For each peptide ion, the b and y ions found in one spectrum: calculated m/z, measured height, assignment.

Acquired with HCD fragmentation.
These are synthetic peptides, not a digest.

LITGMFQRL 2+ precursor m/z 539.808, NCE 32
227.175[15.0%] <b2>,288.203[2.0%] <y2>,
328.223[2.0%] <b3>,416.262[4.0%] <y3>,
426.723[1.0%] <y7^2>,474.260[4.0%] <b8^2>,
563.330[16.0%] <y4>,694.370[8.0%] <y5>,
751.392[26.0%] <y6>,852.440[100.0%] <y7>,
965.524[6.0%] <y8>

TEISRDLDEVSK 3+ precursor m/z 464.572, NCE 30
147.113[10.0%] <y1>,231.098[25.0%] <b2>,
234.145[25.0%] <y2>,333.213[7.0%] <y3>,
462.256[8.0%] <y4>,481.251[2.0%] <y8^2>,
524.767[24.0%] <y9^2>,577.283[4.0%] <y5>,
581.309[100.0%] <y10^2>,645.830[31.0%] <y11^2>,
690.367[1.0%] <y6>,702.342[2.0%] <b6>,
805.394[1.0%] <y7>,1059.495[2.0%] <b9>

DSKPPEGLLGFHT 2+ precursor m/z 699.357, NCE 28
257.124[11.0%] <y2>,331.161[12.0%] <b3>,
404.193[1.0%] <y3>,428.214[6.0%] <b4>,
461.214[5.0%] <y4>,485.753[4.0%] <y9^2>,
525.267[19.0%] <b5>,534.280[94.0%] <y10^2>,
574.298[4.0%] <y5>,598.327[13.0%] <y11^2>,
639.828[13.0%] <b12^2>,641.843[16.0%] <y12^2>,
654.309[2.0%] <b6>,687.382[1.0%] <y6>,
744.404[6.0%] <y7>,824.415[1.0%] <b8>,
873.446[2.0%] <y8>,937.499[2.0%] <b9>,
970.499[19.0%] <y9>,994.520[1.0%] <b10>,
1067.552[100.0%] <y10>,1141.589[6.0%] <b11>

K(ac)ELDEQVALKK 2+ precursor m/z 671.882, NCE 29
147.113[18.0%] <y1>,275.208[28.0%] <y2>,
300.155[81.0%] <b2>,388.292[17.0%] <y3>,
413.239[24.0%] <b3>,459.329[28.0%] <y4>,
522.308[10.0%] <y9^2>,528.266[17.0%] <b4>,
558.397[10.0%] <y5>,586.830[5.0%] <y10^2>,
657.309[7.0%] <b5>,686.456[13.0%] <y6>,
785.368[10.0%] <b6>,815.499[25.0%] <y7>,
884.436[8.0%] <b7>,930.525[50.0%] <y8>,
955.473[9.0%] <b8>,1043.609[100.0%] <y9>,
1068.557[7.0%] <b9>,1172.652[25.0%] <y10>,
1196.652[2.0%] <b10>

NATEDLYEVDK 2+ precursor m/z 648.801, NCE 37
147.113[41.0%] <y1>,186.087[78.0%] <b2>,
262.140[100.0%] <y2>,287.135[14.0%] <b3>,
361.208[87.0%] <y3>,416.178[1.0%] <b4>,
490.251[68.0%] <y4>,531.205[3.0%] <b5>,
653.314[69.0%] <y5>,766.398[39.0%] <y6>,
881.425[49.0%] <y7>,1010.468[30.0%] <y8>,
1111.515[33.0%] <y9>,1182.552[3.0%] <y10>